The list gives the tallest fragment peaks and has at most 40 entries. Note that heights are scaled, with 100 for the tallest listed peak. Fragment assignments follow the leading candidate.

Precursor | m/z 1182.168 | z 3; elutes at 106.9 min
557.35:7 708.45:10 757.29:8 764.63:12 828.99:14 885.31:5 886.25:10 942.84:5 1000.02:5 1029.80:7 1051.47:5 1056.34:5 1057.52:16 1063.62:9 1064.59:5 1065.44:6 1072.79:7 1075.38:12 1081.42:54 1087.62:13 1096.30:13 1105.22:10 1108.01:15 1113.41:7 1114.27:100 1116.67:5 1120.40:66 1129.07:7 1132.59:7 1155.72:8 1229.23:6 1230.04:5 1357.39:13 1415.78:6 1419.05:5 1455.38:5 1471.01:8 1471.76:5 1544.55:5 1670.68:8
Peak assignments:
- b3, 557.35
- b12^2+, 764.63
- b13^2+, 828.99
- b15^2+, 942.84
- b16^2+, 1000.02
- y10-H3PO4, 1065.44
- a8, 1087.62
- b18^2+, 1108.01
Best hit: [TMT6plex]-TIITVDQDLGELELNDESS[Phospho]DS[Phospho]DEEM[Oxidation]TAVA
Match confidence: 20%
Could also be: [TMT6plex]-TIITVDQDLGELELNDESSDS[Phospho]DEEM[Oxidation]T[Phospho]AVA, 15%; [TMT6plex]-TIITVDQDLGELELNDESS[Phospho]DSDEEM[Oxidation]T[Phospho]AVA, 15%
Localization is not certain.
Neutral mass: 3543.482 Da

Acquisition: The sample material stems from Homo sapiens. Conditions of this sample: strain: HEK293T; material: cells; extract: phosphopeptide enrichment (Fe-NTA); fraction: 3. The peptides result from digestion with trypsin. Data were collected with CID fragmentation on Orbitrap Fusion Lumos. MS2 resolution: low (0.5 m/z tolerance).